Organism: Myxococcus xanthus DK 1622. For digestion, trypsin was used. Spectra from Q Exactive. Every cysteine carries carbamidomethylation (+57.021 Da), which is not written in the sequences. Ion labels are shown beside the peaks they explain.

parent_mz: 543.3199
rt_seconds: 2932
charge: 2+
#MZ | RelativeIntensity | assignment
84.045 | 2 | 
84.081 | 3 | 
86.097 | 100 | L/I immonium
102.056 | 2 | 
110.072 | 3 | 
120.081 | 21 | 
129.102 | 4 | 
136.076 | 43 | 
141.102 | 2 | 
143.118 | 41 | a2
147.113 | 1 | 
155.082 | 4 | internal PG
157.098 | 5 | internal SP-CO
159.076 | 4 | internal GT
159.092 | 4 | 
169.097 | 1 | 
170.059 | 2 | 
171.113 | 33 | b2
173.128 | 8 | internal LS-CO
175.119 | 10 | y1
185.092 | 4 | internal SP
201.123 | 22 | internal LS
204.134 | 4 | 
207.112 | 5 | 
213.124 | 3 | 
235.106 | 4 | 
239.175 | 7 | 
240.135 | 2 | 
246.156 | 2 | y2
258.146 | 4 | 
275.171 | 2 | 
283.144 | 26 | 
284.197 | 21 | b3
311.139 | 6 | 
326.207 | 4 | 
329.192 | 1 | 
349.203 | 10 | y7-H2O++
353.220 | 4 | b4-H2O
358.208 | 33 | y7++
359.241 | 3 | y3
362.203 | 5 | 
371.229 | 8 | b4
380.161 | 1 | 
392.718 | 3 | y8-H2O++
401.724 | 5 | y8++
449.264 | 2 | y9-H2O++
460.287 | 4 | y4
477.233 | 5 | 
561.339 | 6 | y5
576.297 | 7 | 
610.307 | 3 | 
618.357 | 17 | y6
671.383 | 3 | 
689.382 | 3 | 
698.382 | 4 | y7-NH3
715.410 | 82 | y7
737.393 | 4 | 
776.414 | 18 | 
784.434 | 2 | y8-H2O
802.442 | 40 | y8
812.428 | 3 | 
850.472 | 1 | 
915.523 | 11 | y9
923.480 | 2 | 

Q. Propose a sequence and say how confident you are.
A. GLLSPGTTLAR
Reliability: 99%

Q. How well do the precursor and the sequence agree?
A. Calc. m/z 543.3193, error +1.1 ppm.

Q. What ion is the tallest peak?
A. Peak at m/z 86.097, assigned L/I immonium: the immonium ion of leucine or isoleucine.

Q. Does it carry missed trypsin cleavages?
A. Missed sites: 0.

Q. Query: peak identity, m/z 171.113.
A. The peak at m/z 171.113 is the ion b2, which here means the first 2 residues (GL), charge 1+.